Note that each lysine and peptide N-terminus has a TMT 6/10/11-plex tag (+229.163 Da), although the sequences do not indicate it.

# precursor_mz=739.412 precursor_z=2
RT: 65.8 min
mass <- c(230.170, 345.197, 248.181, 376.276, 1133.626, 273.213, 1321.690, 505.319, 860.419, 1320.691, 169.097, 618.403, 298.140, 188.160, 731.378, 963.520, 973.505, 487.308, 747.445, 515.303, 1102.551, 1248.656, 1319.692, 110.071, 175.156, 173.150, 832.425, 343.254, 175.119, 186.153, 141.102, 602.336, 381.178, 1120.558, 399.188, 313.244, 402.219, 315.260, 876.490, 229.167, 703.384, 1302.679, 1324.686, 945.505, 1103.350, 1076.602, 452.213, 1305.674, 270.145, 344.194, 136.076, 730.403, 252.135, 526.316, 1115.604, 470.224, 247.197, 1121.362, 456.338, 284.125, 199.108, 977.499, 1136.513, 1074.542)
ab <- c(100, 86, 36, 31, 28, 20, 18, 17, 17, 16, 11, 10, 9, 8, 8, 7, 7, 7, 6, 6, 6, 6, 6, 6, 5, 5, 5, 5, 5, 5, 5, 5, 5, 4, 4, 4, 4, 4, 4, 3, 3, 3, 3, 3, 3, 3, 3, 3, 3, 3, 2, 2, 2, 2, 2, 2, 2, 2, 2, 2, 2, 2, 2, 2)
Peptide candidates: {"N[Deamidated]GLSEEIEK": "99%"}
Formula: C58[13C]8H110N12[15N]2O23 | Intensity explained: 61% | Backbone bonds with an ion: 8 of 8 | From protein: Endoplasmic reticulum membrane adapter protein XK (XK, P51811) | Residues: 112-120 | Neutral mass: 1476.809 Da | Order not fixed by the main ion series: none
Fragment assignments: 230.170 -> whole tag; 345.197 -> b1; 376.276 -> y1; 402.219 -> b2; 487.308 -> a3; 505.319 -> y2; 515.303 -> b3; 602.336 -> b4; 618.403 -> y3; 703.384 -> a5; 730.403 -> p-H2O^2; 731.378 -> b5; 747.445 -> y4; 832.425 -> a6; 860.419 -> b6; 876.490 -> y5; 945.505 -> y6-H2O; 963.520 -> y6; 973.505 -> b7; 1076.602 -> y7; 1102.551 -> b8; 1133.626 -> y8

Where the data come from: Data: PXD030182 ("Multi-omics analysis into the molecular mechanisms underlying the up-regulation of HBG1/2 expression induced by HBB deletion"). The sample was prepared from Homo sapiens. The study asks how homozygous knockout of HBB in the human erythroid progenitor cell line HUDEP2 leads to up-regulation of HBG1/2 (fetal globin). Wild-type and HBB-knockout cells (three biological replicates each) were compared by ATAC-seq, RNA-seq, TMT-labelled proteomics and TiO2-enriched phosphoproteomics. The sample: strain: HUDEP2; material: cells; mixed conditions: wild type and HBB knockout. Digestion enzyme: trypsin. Run on LTQ Orbitrap, fragmented with HCD.